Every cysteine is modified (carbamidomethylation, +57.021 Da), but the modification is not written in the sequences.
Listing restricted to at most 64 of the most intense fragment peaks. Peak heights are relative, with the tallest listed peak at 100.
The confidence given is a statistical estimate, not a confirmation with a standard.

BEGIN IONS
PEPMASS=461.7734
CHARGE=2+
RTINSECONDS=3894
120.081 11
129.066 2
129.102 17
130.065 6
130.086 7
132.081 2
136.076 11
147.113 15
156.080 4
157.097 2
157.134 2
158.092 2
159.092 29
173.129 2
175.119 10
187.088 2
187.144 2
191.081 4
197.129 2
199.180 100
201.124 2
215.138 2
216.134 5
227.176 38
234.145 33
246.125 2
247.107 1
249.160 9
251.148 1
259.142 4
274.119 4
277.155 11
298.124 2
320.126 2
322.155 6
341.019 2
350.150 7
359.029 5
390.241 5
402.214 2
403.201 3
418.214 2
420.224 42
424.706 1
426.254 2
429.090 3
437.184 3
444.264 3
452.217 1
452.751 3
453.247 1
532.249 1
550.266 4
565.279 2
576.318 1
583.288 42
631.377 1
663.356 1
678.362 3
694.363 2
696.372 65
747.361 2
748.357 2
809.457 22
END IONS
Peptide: LLIYWSK 0.99
Modifications: none
Elemental formula: C47H71N9O10
Calculated monoisotopic mass: 921.5324 Da
Intensity explained: 83%
Bond coverage: 6 of 6
Protein's organism: Dicentrarchus labrax
Order not fixed by the main ion series: none
Peak identities:
- 129.102: y1-H2O
- 130.086: y1-NH3
- 136.076: imm. Y
- 147.113: y1
- 159.092: imm. W
- 199.180: a2
- 216.134: y2-H2O
- 227.176: b2
- 234.145: y2
- 246.125: int WS-CO
- 249.160: int IY-CO
- 274.119: int WS
- 277.155: int IY
- 322.155: int YW-CO
- 350.150: int YW
- 390.241: int LIY
- 402.214: y3-H2O
- 403.201: y3-NH3
- 420.224: y3
- 437.184: int YWS
- 550.266: int IYWS
- 565.279: y4-H2O
- 576.318: int LIYW
- 583.288: y4
- 678.362: y5-H2O
- 696.372: y5
- 809.457: y6

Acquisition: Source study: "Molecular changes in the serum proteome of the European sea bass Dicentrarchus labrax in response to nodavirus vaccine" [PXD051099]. The sample was obtained from Dicentrarchus labrax. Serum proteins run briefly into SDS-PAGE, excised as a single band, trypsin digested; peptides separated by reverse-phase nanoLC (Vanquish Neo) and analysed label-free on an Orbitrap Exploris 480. Sample details: material: blood serum. The sample was digested using trypsin. Recorded on Orbitrap Exploris 480.